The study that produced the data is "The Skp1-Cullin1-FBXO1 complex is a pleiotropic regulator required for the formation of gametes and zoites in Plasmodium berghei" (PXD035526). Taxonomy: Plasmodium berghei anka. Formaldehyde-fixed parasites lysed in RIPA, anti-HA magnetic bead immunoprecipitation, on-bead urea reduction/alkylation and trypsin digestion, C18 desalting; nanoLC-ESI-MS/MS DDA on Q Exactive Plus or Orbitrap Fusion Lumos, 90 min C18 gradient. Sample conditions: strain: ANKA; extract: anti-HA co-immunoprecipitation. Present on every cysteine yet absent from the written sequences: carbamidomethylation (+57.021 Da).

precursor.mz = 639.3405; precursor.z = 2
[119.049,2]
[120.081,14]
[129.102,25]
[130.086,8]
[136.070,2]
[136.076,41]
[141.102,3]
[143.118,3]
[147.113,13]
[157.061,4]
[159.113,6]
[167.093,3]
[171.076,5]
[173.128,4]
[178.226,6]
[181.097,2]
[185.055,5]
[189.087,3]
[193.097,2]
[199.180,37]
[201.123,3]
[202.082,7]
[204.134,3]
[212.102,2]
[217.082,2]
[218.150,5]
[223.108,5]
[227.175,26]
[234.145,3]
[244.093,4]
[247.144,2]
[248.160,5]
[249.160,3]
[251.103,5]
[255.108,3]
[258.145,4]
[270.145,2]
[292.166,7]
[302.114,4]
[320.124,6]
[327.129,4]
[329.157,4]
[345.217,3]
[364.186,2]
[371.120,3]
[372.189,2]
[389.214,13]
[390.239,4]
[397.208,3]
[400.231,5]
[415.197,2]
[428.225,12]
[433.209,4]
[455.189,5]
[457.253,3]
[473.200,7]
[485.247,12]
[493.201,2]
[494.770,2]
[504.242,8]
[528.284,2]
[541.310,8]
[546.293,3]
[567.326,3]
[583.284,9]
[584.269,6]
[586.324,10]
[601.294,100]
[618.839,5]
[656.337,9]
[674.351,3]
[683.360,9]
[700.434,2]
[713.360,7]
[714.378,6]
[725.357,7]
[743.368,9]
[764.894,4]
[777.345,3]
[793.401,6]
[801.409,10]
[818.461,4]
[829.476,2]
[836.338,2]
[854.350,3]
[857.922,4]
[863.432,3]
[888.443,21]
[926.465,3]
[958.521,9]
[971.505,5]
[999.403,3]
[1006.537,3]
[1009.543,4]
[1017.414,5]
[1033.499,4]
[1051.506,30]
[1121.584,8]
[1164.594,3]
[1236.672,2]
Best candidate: ILYSSIPN(deam)NQK
Estimated confidence: fairly high, 95%
Molecular formula: C57H92N14O19
Calculated monoisotopic mass: 1276.6663 Da
Mass error: +0.1 ppm
Observed mass: 1276.666 Da
Annotated peaks: y1-H2O at 129.102, y1-NH3 at 130.086, Y immonium at 136.076, y1 at 147.113, internal SI-CO at 173.128, a2 at 199.180, internal SI at 201.123, internal YS-CO at 223.108, b2 at 227.175, internal YS at 251.103, y2-NH3 at 258.145, internal PN(deam)N at 327.129, internal LYS at 364.186, y3-NH3 at 372.189, y3 at 389.214, b3 at 390.239, internal PN(deam)NQ at 455.189, y4 at 504.242, b5-H2O at 546.293, y5-NH3 at 584.269, y5 at 601.294, y6 at 714.378, y7 at 801.409, y8 at 888.443, y9-H2O at 1033.499, y9 at 1051.506, y10 at 1164.594